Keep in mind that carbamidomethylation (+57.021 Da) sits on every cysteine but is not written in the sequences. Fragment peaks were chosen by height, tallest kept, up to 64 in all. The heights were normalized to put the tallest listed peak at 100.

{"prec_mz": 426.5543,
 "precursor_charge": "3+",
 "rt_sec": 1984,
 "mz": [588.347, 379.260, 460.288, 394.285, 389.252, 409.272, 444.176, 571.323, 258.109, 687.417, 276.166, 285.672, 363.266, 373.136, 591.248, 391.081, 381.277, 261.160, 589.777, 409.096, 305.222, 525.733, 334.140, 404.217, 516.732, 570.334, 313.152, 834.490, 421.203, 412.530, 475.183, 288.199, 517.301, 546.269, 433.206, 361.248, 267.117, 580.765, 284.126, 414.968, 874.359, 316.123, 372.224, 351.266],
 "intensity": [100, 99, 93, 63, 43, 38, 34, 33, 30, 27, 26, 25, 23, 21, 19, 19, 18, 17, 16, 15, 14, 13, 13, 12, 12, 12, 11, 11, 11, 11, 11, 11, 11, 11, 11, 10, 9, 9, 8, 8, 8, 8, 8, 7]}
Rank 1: DAADAFVQALTR
Posterior probability: 99%
Mods: none
Chemical formula: C55H88N16O19
Monoisotopic mass: 1276.6412 Da
Error: -0.1 ppm
Explained intensity: 50%
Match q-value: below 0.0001
Organism: Myxococcus xanthus
Stretches of unproven order: D1-A3, T11-R12
Interpreted peaks:
| m/z | ion |
|---|---|
| 258.109 | b3 |
| 276.166 | y2 |
| 285.672 | y5-H2O++ |
| 334.140 | internal DAF |
| 372.224 | y3-NH3 |
| 373.136 | b4 |
| 389.252 | y3 |
| 433.206 | internal DAFV |
| 444.176 | b5 |
| 460.288 | y4 |
| 570.334 | y5-H2O |
| 571.323 | y5-NH3 |
| 588.347 | y5 |
| 591.248 | b6 |
| 687.417 | y6 |
| 834.490 | y7 |

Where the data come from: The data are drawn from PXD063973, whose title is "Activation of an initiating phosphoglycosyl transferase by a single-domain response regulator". The origin of the sample is Myxococcus xanthus DK 1622. Sample conditions: strain: DK1622 background; material: cells. The protease used was trypsin. Data were collected with HCD fragmentation on Orbitrap Exploris 480.